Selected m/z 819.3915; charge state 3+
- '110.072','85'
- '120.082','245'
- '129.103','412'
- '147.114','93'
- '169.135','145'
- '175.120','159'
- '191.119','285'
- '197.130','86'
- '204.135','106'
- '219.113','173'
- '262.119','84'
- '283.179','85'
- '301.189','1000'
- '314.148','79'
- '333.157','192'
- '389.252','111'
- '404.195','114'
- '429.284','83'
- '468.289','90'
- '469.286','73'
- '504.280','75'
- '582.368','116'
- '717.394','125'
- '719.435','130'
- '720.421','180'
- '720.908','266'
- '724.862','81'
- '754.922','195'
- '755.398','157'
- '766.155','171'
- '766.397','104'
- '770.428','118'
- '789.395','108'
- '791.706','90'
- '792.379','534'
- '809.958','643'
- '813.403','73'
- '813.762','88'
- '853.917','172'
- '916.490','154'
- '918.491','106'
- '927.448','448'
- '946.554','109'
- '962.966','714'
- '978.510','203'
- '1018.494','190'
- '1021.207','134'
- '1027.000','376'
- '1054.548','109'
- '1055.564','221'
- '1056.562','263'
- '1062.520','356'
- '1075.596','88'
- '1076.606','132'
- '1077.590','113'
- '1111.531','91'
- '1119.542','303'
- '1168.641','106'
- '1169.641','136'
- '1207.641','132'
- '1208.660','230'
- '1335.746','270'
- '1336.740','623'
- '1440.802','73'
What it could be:
1. AFNAQAFEENRFDQANVDLTR (confidence 90%)
Calculated mass: 2455.1516 Da
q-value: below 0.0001
From protein: ABC transporter (DEACI_0863, A0A8S0WWD9)
Residues: 372-392
Measured neutral mass: 2455.153 Da
Annotated peaks: 175.120 [y1] | 389.252 [y3] | 504.280 [y4] | 717.394 [y6] | 916.490 [y8] | 724.862 [y12++] | 789.395 [y13++] | 853.917 [y14++] | 927.448 [y15++] | 962.966 [y16++] | 1027.000 [y17++] | 1062.520 [y18++] | 1119.542 [y19++] | 219.113 [b2] | 333.157 [b3] | 404.195 [b4] | 770.428 [y7-H2O] | 1018.494 [y17-NH3++] | 191.119 [a2] | 813.403 [parent-H2O+++] | 314.148 [int NAQ] | 120.082 [Imm-F]

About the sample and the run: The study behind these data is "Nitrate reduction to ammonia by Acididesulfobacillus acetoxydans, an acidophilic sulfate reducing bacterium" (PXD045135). The analysed material came from Acididesulfobacillus acetoxydans. Conditions of this sample: strain: DSM 29876; material: cells; medium: anoxic basal medium with glycerol and yeast extract; time: mid-exponential phase; treatment: nitrate as electron acceptor (20 mM nitrate). Protease: trypsin. MS instrument: Orbitrap Exploris 480 | fragmentation: HCD.